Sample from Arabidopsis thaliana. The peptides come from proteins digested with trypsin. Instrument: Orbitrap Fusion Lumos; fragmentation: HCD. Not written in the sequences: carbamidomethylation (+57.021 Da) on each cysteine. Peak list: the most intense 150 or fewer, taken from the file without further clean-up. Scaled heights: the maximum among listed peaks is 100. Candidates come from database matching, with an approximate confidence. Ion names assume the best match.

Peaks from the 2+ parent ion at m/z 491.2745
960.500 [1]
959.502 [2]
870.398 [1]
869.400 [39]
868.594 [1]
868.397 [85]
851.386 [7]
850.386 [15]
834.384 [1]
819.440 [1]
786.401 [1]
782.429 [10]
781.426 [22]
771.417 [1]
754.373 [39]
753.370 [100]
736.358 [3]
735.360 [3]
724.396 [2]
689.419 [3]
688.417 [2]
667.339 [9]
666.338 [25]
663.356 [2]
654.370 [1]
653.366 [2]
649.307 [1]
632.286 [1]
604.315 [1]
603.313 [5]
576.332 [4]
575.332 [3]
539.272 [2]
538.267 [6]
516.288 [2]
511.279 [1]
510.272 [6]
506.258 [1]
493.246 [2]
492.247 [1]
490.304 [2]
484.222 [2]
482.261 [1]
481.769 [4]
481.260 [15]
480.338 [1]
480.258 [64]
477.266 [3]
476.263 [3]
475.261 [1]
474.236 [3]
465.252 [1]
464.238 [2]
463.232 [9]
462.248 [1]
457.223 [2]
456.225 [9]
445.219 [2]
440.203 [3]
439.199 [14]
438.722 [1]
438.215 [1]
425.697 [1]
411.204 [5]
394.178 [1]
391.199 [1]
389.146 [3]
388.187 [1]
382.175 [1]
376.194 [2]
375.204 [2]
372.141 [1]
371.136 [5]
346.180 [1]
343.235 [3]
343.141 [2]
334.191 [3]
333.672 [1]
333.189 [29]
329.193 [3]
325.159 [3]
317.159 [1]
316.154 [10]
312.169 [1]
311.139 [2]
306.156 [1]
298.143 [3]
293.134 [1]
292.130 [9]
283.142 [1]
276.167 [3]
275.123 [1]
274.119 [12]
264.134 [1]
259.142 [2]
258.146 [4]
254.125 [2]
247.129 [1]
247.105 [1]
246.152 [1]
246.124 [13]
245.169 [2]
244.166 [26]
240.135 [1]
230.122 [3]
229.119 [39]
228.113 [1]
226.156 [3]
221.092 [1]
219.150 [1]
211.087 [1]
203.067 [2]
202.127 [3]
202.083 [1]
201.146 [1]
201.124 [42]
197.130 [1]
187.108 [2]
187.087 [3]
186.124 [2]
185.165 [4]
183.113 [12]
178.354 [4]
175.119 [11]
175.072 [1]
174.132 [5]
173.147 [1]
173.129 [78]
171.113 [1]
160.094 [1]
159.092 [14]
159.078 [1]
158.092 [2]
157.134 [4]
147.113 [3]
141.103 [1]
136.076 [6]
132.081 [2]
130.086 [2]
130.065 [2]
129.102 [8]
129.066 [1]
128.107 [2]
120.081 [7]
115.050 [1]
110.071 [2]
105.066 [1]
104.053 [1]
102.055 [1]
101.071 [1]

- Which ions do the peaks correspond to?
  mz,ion
147.113,y1 +K
244.166,y2 +P
343.235,y3 +V
653.366,y5 +YF
781.426,y7 +GA
201.124,b2 +SI
258.146,b3 +G
129.102,y1-H2O
130.086,y1-NH3
226.156,y2-H2O
183.113,b2-H2O
240.135,b3-H2O
474.236,b5-H2O
173.129,a2
292.130,int. GAY
382.175,int. AYF
439.199,int. GAYF
120.081,imm F
136.076,imm Y
174.132,a2 isotope
202.127,b2 isotope
245.169,y2 isotope
293.134,int. GAY isotope
440.203,int. GAYF isotope
654.370,y5 isotope
782.429,y7 isotope

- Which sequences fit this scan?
  SIGAYFVPK - 0.99